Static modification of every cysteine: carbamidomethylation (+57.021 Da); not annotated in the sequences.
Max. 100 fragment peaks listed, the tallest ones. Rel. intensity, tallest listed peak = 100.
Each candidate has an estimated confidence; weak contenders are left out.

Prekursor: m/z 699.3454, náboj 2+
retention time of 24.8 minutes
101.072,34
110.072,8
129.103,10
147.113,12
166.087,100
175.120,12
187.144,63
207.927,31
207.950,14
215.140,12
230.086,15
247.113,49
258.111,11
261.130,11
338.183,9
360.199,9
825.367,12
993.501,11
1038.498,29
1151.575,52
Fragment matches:
ion	m/z
y1 +K	147.113
y10	1038.498
y11 +L	1151.575
b2 +VM[Oxidation]	247.113
b3 +L	360.199
y1-H2O	129.103
First choice: VM[Oxidation]LGETVSSETTK
Certainty: good
Calculated mass: 1396.6756 Da | Mass error: +0.5 ppm | Explained intensity: 32% | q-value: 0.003 | Protein's organism: Homo sapiens | Stretches of unproven order: V1-M2, G4-T12

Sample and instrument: Sample from Homo sapiens. The protease used was trypsin. MS instrument: Q Exactive HF | fragmentation: HCD.